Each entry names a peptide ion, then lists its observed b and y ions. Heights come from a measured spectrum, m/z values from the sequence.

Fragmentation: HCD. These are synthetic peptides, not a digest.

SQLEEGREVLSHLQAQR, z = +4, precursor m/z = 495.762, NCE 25
588.983,100 = y15(3+)
551.289,23 = y14(3+)
216.098,19 = b2
508.274,5 = y13(3+)
465.260,4 = y12(3+)
502.273,4 = y4
615.357,3 = y5
329.182,2 = b3
631.669,2 = y16(3+)
374.215,1 = y3
376.712,1 = y6(2+)

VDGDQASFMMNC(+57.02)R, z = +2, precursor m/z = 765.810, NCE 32
945.374,100 = y7
1016.411,64 = y8
858.342,45 = y6
711.273,41 = y5
580.233,32 = y4
449.193,20 = y3
175.119,17 = y1
1144.470,17 = y9
215.103,16 = b2
1316.518,12 = y11
387.151,10 = b4
335.150,8 = y2
1431.545,8 = y12
272.124,5 = b3
515.210,4 = b5
1259.497,4 = y10
586.247,3 = b6

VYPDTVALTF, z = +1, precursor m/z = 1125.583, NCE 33
576.266,100 = b5
746.372,76 = b7
675.335,63 = b6
263.139,47 = b2
267.134,42 = y2
863.451,39 = y8
859.456,24 = b8
475.219,13 = b4
960.504,8 = b9
166.086,5 = y1
360.192,5 = b3
380.218,5 = y3
651.371,5 = y6
451.255,3 = y4

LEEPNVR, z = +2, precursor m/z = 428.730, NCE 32
485.283,100 = y4
614.326,69 = y5
743.368,50 = y6
243.134,35 = b2
175.119,13 = y1
388.230,6 = y3
274.187,5 = y2
372.177,1 = b3

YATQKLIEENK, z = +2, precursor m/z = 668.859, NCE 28
551.809,100 = y9(2+)
261.156,60 = y2
745.409,55 = y6
235.108,48 = b2
519.241,43 = y4
587.327,43 = y10(2+)
873.504,42 = y7
632.325,34 = y5
1102.610,30 = y9
705.393,28 = b6
818.477,27 = b7
390.198,24 = y3
1076.562,22 = b9
147.113,20 = y1
947.520,17 = b8
1001.563,16 = y8
336.155,14 = b3
464.214,11 = b4
592.309,11 = b5
1190.605,7 = b10
1173.647,6 = y10
501.285,4 = y8(2+)
437.256,3 = y7(2+)
595.806,2 = b10(2+)